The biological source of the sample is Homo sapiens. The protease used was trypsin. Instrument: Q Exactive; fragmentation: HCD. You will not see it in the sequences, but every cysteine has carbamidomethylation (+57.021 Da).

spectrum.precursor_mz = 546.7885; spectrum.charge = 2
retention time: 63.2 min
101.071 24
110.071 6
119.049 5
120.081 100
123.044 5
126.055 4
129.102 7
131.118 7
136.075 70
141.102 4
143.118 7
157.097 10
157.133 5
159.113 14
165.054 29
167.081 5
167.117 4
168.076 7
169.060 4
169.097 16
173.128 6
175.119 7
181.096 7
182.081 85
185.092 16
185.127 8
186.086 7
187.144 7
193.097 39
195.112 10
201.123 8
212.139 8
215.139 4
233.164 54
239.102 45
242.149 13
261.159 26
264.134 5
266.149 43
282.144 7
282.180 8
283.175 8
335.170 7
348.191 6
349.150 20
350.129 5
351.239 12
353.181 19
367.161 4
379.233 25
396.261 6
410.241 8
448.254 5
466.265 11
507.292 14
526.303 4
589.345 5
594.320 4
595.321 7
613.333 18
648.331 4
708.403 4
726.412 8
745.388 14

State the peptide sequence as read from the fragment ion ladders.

Precursor: m/z 546.7885; charge: 2+; neutral mass: 1091.562 Da.

The y-ion series, read from the C-terminus, with a start of 19.018 (water plus a proton):
y1 182.081: +163.063 = Y
y2 239.102: +57.021 = G
y3 367.161: +128.059 = Q
y? 648.331: +281.170 = a gap of unknown composition
y? 745.388: +97.057 = P
MH+ exceeds the last y ion by 347.18, corresponding to a gap of unknown composition

The b ions, taken from the N-terminus, build up from a proton (1.007):
b2 261.159: +260.152 = a mass that would fit F + L/I
b3 348.191: +87.032 = S
b? 613.333: +265.142 = a mass that would fit H + K
b? 726.412: +113.079 = L/I
Gap from the last b ion to MH+ - H2O: 348.15 = a gap of unknown composition

From b 613.333, y 648.331 and the neutral mass: 168.09 = a mass that would fit A + P

Result: <gap 260.152>SP<gap 168.09>LQGY, incomplete where a mass is shown. Any L could be I.

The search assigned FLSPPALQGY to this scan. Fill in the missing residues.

260.152 Da is FL, whose residues add up to 260.152.
168.09 Da is PA, whose residues add up to 168.090.
The whole peptide comes to 1091.565 Da, against 1091.562 measured.

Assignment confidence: 99%
Assignments:
- 101.071: immonium Q
- 120.081: immonium F
- 136.075: immonium Y
- 141.102: internal PA-CO
- 157.097: internal SP-CO
- 157.133: internal AL-CO
- 167.081: internal SP-H2O
- 167.117: internal PP-CO
- 169.097: internal PA
- 173.128: internal LS-CO
- 182.081: y1+
- 185.092: internal SP
- 185.127: internal AL
- 186.086: internal QG
- 195.112: internal PP
- 201.123: internal LS
- 233.164: a2+
- 239.102: y2+
- 242.149: internal LQ
- 261.159: b2+
- 264.134: internal SPP-H2O
- 266.149: internal PPA
- 282.144: internal SPP
- 282.180: internal PAL
- 348.191: b3+
- 349.150: y3-H2O+
- 353.181: internal SPPA
- 367.161: y3+
- 379.233: internal PPAL
- 410.241: internal PALQ
- 507.292: internal PPALQ
- 595.321: b6-H2O+
- 613.333: b6+
- 648.331: y6+
- 708.403: b7-H2O+
- 726.412: b7+
- 745.388: y7+